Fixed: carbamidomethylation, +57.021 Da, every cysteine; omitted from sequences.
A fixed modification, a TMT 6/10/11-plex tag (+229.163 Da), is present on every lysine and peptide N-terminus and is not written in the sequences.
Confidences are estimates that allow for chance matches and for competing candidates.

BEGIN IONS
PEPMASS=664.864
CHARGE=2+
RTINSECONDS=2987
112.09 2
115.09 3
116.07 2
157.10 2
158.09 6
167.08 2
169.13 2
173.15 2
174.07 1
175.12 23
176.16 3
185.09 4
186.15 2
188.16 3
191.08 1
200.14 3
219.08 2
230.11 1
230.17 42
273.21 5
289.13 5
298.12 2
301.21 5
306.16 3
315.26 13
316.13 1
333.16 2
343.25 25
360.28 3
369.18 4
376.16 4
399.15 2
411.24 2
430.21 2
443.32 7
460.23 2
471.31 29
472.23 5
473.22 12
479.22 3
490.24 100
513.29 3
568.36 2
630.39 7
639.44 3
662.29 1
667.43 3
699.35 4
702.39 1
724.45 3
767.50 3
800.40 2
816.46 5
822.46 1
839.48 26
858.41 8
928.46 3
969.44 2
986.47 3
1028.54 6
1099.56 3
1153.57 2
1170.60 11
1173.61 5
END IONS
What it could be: {"LQPVGDPSMR": 0.99}
Formula: C54[13C]4H98N15[15N]O17S
Calculated mass: 1327.7121 Da
Bond coverage: 8 of 9
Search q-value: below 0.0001
Protein's organism: Drosophila melanogaster
Measured neutral mass: 1327.713 Da
Order taken from the database: P7-S8
Assignments: imm. R-NH3 (112.09), VG internal (157.10), y1-NH3 (158.09), PS-H2O internal (167.08), y1 (175.12), PS internal (185.09), SM-CO internal (191.08), SM internal (219.08), cleaved tag (230.17), y2-NH3 (289.13), PSM-H2O internal (298.12), y2 (306.16), a1 (315.26), PSM internal (316.13), b1 (343.25), PVGD internal (369.18), y3-NH3 (376.16), a2 (443.32), b2 (471.31), y4-H2O (472.23), y4-NH3 (473.22), y4 (490.24), b3 (568.36), a4 (639.44), y6 (662.29), b4 (667.43), b5 (724.45), b6-NH3 (822.46), b6 (839.48), y8 (858.41), y9-NH3 (969.44), y9 (986.47)

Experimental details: Organism: Drosophila melanogaster. Recorded for this sample: material: embryos; time: 18-24 h after egg laying; extract: anti-HA immunoprecipitation; mixed conditions: BRWD3-HA IP and Oregon-R control IP, 3 replicates each. The protease here was trypsin. Instrument = Orbitrap Fusion; fragmentation = HCD.